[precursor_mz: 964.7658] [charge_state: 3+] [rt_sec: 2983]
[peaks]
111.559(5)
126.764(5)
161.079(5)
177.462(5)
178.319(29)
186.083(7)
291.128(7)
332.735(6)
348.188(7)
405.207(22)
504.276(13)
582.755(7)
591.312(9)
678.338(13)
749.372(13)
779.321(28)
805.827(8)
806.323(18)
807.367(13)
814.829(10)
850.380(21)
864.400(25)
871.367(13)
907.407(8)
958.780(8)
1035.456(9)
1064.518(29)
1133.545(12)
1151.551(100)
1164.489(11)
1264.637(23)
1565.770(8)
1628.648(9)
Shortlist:
#1 GVHNDANAAGQEYDDAISVTDASSVGGGSK (prob. 0.99)
Modified residues: none
Theoretical neutral mass: 2891.2806 Da
Mass error: -1.7 ppm
Explained intensity: 81%
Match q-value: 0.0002
Measured neutral mass: 2891.276 Da
Identified fragments:
348.188: y4
405.207: y5
504.276: y6
591.312: y7
678.338: y8
749.372: y9
864.400: y10
1064.518: y12
1151.551: y13
1264.637: y14
850.380: b9
907.407: b10
1035.456: b11
1164.489: b12
582.755: b12++
779.321: b15++
1628.648: b16
814.829: b16++
871.367: b17++
1133.545: y13-H2O
805.827: b16-H2O++
806.323: b16-NH3++

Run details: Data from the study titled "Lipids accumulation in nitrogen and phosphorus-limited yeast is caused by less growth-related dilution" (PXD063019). Organisms in this study: Yarrowia lipolytica and Rhodotorula toruloides. Sample conditions: strain: IFO0880; material: cells; method: label-free data-dependent acquisition, Orbitrap Fusion Lumos. The protein sample was treated with trypsin for digestion. Fragmentation technique: HCD.